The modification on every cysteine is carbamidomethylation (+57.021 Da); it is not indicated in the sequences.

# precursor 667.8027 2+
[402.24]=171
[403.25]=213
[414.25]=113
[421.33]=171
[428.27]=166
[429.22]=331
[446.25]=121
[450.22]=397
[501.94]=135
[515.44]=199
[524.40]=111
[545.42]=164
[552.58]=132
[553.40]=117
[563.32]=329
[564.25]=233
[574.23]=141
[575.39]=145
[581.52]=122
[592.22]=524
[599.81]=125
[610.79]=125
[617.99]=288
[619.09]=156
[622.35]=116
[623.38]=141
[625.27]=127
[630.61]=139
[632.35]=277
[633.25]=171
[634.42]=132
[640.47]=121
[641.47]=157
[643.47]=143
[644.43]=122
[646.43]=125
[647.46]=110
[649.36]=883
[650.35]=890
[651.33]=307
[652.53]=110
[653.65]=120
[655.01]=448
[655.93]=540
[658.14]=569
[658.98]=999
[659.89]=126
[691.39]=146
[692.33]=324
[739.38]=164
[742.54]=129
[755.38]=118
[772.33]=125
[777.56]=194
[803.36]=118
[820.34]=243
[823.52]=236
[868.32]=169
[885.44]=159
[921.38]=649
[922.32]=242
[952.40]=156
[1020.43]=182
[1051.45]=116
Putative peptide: ANEVTQEICDR - very high
Formula: C52H87N17O22S
Calculated monoisotopic mass: 1333.5932 Da
Error: -1.8 ppm
Intensity explained: 29%
Bonds covered: 8 of 10
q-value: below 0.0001
Measured neutral mass: 1333.591 Da
Order taken from the database: C9-R11
Ions assigned:
[402.24]=171 (unassigned)
[403.25]=213 (unassigned)
[414.25]=113 (b4)
[421.33]=171 (unassigned)
[428.27]=166 (unassigned)
[429.22]=331 (unassigned)
[446.25]=121 (unassigned)
[450.22]=397 (y3)
[501.94]=135 (unassigned)
[515.44]=199 (unassigned)
[524.40]=111 (unassigned)
[545.42]=164 (unassigned)
[552.58]=132 (unassigned)
[553.40]=117 (unassigned)
[563.32]=329 (y4)
[564.25]=233 (unassigned)
[574.23]=141 (unassigned)
[575.39]=145 (y9²⁺)
[581.52]=122 (unassigned)
[592.22]=524 (unassigned)
[599.81]=125 (unassigned)
[610.79]=125 (unassigned)
[617.99]=288 (unassigned)
[619.09]=156 (unassigned)
[622.35]=116 (unassigned)
[623.38]=141 (unassigned)
[625.27]=127 (unassigned)
[630.61]=139 (unassigned)
[632.35]=277 (y10²⁺)
[633.25]=171 (unassigned)
[634.42]=132 (unassigned)
[640.47]=121 (unassigned)
[641.47]=157 (unassigned)
[643.47]=143 (unassigned)
[644.43]=122 (unassigned)
[646.43]=125 (unassigned)
[647.46]=110 (unassigned)
[649.36]=883 (unassigned)
[650.35]=890 (unassigned)
[651.33]=307 (unassigned)
[652.53]=110 (unassigned)
[653.65]=120 (unassigned)
[655.01]=448 (unassigned)
[655.93]=540 (unassigned)
[658.14]=569 (unassigned)
[658.98]=999 (parent-H2O²⁺)
[659.89]=126 (unassigned)
[691.39]=146 (unassigned)
[692.33]=324 (y5)
[739.38]=164 (unassigned)
[742.54]=129 (unassigned)
[755.38]=118 (b7-NH3)
[772.33]=125 (b7)
[777.56]=194 (unassigned)
[803.36]=118 (y6-NH3)
[820.34]=243 (y6)
[823.52]=236 (unassigned)
[868.32]=169 (unassigned)
[885.44]=159 (b8)
[921.38]=649 (y7)
[922.32]=242 (y7 iso1)
[952.40]=156 (unassigned)
[1020.43]=182 (y8)
[1051.45]=116 (unassigned)

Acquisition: The sample material stems from Magallana gigas. Experimental condition: material: gill mitochondria; extract: phosphoprotein-enriched mitochondrial proteins. For digestion, trypsin was used. Expect fragment mass errors of up to 0.5 m/z.